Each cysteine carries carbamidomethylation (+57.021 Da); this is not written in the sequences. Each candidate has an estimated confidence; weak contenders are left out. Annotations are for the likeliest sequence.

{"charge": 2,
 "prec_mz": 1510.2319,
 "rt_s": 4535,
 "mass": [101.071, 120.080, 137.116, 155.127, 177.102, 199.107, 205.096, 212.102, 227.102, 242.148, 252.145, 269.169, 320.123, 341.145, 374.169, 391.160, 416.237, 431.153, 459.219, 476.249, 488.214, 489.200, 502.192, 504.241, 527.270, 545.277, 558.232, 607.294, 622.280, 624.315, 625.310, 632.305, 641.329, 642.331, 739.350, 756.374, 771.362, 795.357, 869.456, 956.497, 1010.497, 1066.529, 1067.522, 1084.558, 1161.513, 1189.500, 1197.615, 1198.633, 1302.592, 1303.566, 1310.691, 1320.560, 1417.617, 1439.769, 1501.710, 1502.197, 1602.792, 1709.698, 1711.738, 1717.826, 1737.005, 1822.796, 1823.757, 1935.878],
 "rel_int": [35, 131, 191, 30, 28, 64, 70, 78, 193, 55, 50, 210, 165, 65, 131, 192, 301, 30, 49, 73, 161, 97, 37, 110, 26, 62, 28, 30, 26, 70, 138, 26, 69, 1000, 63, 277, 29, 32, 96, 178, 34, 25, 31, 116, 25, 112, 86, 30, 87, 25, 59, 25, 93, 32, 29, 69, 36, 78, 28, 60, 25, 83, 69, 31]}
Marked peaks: [(101.07, "imm(Q)"), (120.08, "imm(F)"), (137.12, "y1-H2O+"), (155.13, "y1+"), (177.10, "a2+"), (199.11, "int PE-CO"), (205.10, "b2+"), (212.10, "int NP"), (227.10, "int PE"), (242.15, "int LQ"), (252.15, "y2-NH3+"), (269.17, "y2+"), (320.12, "b3+"), (341.15, "int NPE"), (374.17, "int PEF"), (391.16, "b4+"), (416.24, "y3+"), (476.25, "a5+"), (488.21, "int NPEF"), (504.24, "b5+"), (527.27, "y4-H2O+"), (545.28, "y4+"), (558.23, "int YQEH"), (624.32, "y5-H2O+"), (625.31, "y5-NH3+"), (632.31, "b6+"), (642.33, "y5+"), (739.35, "y6-NH3+"), (756.37, "y6+"), (795.36, "b7+"), (869.46, "y7+"), (956.50, "y8+"), (1066.53, "y9-H2O+"), (1067.52, "y9-NH3+"), (1084.56, "y9+"), (1197.62, "y10+"), (1302.59, "b11+"), (1417.62, "b12+"), (1439.77, "y12+"), (1501.71, "p-NH3++"), (1717.83, "y14+"), (1822.80, "b15+"), (1935.88, "b16+")]
Best hit: GFDALQYQEHLDYEIIQSLNPEFNK(+8.01) - almost certain
Elemental formula: C131[13C]6H199N31[15N]2O44
Calculated monoisotopic mass: 3018.4491 Da
Precursor mass error: +0.1 ppm
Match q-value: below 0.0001
Protein match: RNA cytidine acetyltransferase (NAT10, Q9H0A0)
Protein positions: 329-353
Measured neutral mass: 3018.449 Da

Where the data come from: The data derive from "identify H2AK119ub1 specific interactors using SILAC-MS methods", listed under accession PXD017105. Species of origin: Homo sapiens. Conditions of this sample: strain: HEK293T; material: nuclear extract pull-down; extract: mononucleosome pull-down, in-gel digest; bait: H2AK119ub1 mononucleosome and unmodified H2A mononucleosome mixed. Digestion enzyme: trypsin. Instrument = Q Exactive; fragmentation = HCD.